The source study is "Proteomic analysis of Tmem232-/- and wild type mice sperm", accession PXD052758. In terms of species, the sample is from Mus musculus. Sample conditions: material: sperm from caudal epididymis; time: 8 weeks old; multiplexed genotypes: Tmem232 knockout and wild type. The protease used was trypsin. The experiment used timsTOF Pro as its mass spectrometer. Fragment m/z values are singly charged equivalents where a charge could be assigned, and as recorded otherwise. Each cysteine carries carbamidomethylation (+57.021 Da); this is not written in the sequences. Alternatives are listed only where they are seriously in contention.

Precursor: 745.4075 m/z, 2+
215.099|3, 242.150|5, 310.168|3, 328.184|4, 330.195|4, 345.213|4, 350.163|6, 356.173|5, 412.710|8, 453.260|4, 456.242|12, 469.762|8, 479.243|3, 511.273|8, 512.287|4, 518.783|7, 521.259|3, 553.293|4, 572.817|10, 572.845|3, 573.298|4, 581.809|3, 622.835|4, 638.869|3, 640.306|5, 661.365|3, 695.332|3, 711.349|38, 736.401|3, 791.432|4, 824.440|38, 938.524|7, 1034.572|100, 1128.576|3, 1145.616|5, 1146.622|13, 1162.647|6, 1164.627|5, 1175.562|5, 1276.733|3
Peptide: DVLQPLIAEHQAR
Confidence: 99%
Molecular formula: C65H108N20O20; Monoisotopic mass: 1488.8049 Da; Precursor error: -3.0 ppm; Share of listed intensity explained: 73%; Backbone bonds with an ion: 9 of 12; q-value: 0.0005; Cleavage: one end was not made by the enzyme; Residues the ladder does not order: D1-V2, H10-Q11, A12-R13
Matched peaks:
ion	m/z
y9	1034.572
y7	824.440
y6	711.349
b4	456.242
y10-18^2	572.817
y4	511.273
y10	1162.647
y5	640.306
y6^2	356.173
y10-17	1145.616
LQ internal	242.150
b11^2	622.835
b5	553.293
y10-17^2	573.298
b3	328.184
b2	215.099
b3-18	310.168
PLIAEH internal	661.365
precursor-18^2	736.401
y10^2	581.809